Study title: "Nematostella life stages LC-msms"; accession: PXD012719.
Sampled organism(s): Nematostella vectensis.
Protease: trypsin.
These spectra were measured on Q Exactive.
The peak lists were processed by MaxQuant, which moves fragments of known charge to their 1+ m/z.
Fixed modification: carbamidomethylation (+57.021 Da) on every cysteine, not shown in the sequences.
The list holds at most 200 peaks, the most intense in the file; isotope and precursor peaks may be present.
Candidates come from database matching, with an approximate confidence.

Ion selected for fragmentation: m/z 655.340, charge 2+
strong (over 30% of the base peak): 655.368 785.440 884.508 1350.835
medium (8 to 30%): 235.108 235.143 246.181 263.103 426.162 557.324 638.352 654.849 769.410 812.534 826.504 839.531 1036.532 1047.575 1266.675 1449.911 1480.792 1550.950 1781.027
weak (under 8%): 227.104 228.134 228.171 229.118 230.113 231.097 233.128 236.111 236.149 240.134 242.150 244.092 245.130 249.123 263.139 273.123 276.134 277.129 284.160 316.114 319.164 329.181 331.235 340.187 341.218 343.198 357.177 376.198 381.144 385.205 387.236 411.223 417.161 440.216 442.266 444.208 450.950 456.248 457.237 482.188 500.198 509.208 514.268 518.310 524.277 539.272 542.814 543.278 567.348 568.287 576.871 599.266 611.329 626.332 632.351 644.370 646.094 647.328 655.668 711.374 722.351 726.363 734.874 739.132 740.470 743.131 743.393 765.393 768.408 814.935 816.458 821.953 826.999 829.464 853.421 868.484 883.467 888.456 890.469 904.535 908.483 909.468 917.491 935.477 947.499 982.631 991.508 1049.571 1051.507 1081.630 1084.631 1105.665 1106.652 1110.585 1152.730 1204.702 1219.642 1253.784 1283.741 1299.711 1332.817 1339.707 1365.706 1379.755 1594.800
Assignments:
y3+ +LAK 331.235
y5+ +PE 557.324
y7+ +EV 785.440
y8+ +V 884.508
y9+ +Y 1047.575
b2+ +DF 263.103
b3+ +Y 426.162
y4-H2O+ 442.266
y7-NH3+ 768.408
a2+ 235.108
int(PEL) 340.187
int(PELA) 411.223
a2+ iso1 236.111
Best match: DFYVEVPELAK, fairly high
Modified residues: none; Chemical formula: C62H92N12O19; Monoisotopic mass: 1308.6602 Da; Explained intensity: 25%; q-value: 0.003; From protein: Probable ATP-dependent RNA helicase DDX46 (NEMVEDRAFT_v1g164776, A7S034); Protein positions: 99-109; Protein's organism: Nematostella vectensis; Order not shown by the fragments: D1-F2, E5-V6, P7-E8, L9-K11